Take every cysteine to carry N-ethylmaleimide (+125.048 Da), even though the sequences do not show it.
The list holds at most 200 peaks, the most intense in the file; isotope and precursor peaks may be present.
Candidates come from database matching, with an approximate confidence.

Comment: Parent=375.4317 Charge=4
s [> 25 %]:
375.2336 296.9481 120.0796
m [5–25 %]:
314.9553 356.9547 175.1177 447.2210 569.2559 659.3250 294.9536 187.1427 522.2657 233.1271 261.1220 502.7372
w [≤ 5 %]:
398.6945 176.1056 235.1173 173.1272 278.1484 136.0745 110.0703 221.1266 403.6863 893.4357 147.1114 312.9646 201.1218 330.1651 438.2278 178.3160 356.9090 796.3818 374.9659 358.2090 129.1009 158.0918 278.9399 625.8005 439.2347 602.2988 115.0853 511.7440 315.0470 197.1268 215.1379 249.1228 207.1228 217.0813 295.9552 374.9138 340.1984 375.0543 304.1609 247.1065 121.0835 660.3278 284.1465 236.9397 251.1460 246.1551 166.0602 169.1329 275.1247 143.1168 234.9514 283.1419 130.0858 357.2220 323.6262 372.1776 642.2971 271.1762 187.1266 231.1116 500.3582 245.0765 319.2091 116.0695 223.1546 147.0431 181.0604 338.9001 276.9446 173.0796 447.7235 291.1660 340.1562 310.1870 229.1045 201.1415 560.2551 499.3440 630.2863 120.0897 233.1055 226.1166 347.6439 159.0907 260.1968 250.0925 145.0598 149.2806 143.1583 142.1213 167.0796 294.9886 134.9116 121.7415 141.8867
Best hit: FTLDEPHHFAER - 99%
Modifications: none | Elemental formula: C68H95N19O20 | Calculated monoisotopic mass: 1497.7001 Da | Bond coverage: 9 of 11 | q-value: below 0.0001
Ion assignments:
120.0796 imm(F)
175.1177 y1
447.2210 y7^2
569.2559 y9^2
659.3250 y5
522.2657 y4
502.7372 y8-18^2
398.6945 y6^2
110.0703 imm(H)
221.1266 a2
893.4357 y7
330.1651 y5^2
796.3818 y6
158.0918 y1-17
625.8005 y10^2
511.7440 y8^2
249.1228 b2
304.1609 y2
121.0835 imm(F) iso1
660.3278 y5 iso1
372.1776 int PHH
642.2971 y5-17
231.1116 b2-18
447.7235 y7^2 iso1
560.2551 y9-18^2

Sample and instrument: Organisms in this study: Yarrowia lipolytica and Rhodotorula toruloides. Sample conditions: strain: IFO0880; material: cells; method: label-free data-dependent acquisition, Orbitrap Fusion Lumos. Protein cleavage by trypsin. Precursor fragmentation: HCD.